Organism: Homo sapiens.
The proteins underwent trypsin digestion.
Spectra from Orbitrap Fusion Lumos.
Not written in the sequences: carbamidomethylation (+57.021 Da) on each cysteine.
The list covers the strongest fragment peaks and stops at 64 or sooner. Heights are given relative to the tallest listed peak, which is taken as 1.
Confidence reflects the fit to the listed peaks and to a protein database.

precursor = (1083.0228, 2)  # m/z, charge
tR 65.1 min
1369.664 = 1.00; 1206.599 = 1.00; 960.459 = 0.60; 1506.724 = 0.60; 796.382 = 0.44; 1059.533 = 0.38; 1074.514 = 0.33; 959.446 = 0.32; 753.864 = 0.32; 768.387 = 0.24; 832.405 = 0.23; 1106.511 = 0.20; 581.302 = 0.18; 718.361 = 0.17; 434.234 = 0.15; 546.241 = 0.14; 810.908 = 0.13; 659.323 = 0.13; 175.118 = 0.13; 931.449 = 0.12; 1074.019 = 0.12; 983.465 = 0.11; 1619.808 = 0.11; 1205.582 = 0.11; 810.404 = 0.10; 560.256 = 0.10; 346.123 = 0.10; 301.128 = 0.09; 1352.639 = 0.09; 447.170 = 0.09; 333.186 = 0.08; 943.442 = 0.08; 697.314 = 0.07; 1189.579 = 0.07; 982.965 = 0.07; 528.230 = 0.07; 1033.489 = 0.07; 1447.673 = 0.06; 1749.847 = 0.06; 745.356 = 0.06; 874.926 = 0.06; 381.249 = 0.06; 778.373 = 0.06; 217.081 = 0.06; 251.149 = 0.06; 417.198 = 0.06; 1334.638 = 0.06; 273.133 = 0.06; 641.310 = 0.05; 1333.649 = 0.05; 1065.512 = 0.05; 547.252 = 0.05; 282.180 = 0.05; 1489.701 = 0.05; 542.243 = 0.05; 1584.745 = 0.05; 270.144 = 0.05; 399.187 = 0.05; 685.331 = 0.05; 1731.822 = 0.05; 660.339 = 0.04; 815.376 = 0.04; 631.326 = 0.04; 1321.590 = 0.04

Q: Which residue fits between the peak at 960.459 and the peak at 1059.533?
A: Gap 99.074: valine (V), residue mass 99.068.

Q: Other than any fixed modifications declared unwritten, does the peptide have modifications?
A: No, nothing to report.

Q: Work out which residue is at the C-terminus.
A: That is arginine (R).

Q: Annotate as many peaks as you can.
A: 175.118 is y1+ +R; 333.186 is y3+ +SA; 434.234 is y4+ +T; 581.302 is y5+ +F; 718.361 is y6+ +H; 832.405 is y7+ +N; 960.459 is y8+ +Q; 1059.533 is y9+ +V; 1206.599 is y10+ +F; 1369.664 is y11+ +Y; 685.331 is y11++; 1506.724 is y12+ +H; 753.864 is y12++; 1619.808 is y13+ +L; 810.404 is y13++; 874.926 is y14++ +E; 982.965 is y16++ +SE; 1033.489 is y17++ +T; 417.198 is b4+; 546.241 is b5+ +E; 659.323 is b6+ +L; 796.382 is b7+ +H; 959.446 is b8+ +Y; 1106.511 is b9+ +F; 1205.582 is b10+ +V; 1333.649 is b11+ +Q; 1447.673 is b12+ +N; 1584.745 is b13+ +H; 1731.822 is b14+ +F; 815.376 is y7-NH3+; 943.442 is y8-NH3+; 1189.579 is y10-NH3+; 1352.639 is y11-NH3+; 1489.701 is y12-NH3+; 745.356 is y12-NH3++; 270.144 is b3-H2O+; 399.187 is b4-H2O+; 528.230 is b5-H2O+; 641.310 is b6-H2O+; 778.373 is b7-H2O+; 631.326 is a6+; 768.387 is a7+; 931.449 is a8+; 1074.019 is precursor-H2O++; 1074.514 is precursor-NH3++; 217.081 is internal SE; 251.149 is internal LH; 273.133 is internal HY-CO; 301.128 is internal HY; 346.123 is internal SEE; 447.170 is internal TSEE; 810.908 is y13++ M+1; 983.465 is y16++ M+1

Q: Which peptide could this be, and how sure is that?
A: VTSEELHYFVQNHFTSAR (99%)

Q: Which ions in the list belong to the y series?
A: y1, y3, y4, y5, y6, y7, y8, y9, y10, y11, y12, y13, y14, y16 and y17.